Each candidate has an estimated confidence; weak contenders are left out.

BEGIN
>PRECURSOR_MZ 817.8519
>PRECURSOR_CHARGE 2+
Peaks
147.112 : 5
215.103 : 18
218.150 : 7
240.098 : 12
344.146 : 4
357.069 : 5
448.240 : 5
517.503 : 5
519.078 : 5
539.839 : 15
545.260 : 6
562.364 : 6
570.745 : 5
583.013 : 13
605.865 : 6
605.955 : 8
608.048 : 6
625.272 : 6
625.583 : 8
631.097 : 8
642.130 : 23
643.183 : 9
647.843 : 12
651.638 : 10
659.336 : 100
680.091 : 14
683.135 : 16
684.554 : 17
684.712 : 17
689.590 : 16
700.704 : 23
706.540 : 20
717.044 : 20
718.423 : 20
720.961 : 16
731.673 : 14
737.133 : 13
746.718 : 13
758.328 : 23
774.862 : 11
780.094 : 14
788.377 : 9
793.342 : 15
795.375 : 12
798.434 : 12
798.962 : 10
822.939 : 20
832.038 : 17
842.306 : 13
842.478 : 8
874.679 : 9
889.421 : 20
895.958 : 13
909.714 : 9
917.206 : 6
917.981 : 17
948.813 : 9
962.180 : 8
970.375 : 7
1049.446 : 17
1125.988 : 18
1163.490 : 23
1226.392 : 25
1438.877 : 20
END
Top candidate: VDEQNC[Carbamidomethyl]TEPNTEAK - very high, 99%
PTMs: carbamidomethylation on C6; Elemental formula: C64H103N19O29S; Explained intensity: 24%; From protein: thymidine kinase (Tb10.70.7270, Q38CF2); Protein positions: 426-439; Neutral mass: 1633.689 Da; Residues the ladder does not order: V1-D2, P9-N10, T11-E12
Ions assigned: y1 = 147.11, y2 = 218.15, y4 = 448.24, y6 = 659.34, y7 = 788.38, y8 = 889.42, y9 = 1049.45, y10 = 1163.49, b2 = 215.10, b3 = 344.15, y5-NH3 = 545.26

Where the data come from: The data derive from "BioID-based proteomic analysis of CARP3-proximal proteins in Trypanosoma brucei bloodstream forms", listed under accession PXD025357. The sample originates from Trypanosoma brucei. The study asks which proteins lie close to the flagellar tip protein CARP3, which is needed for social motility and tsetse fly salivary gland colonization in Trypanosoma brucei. Experimental condition: material: cells; time: bloodstream form. The digesting enzyme was trypsin. MS used: Q Exactive. Charge deconvolution was applied to those fragments whose charge was readable.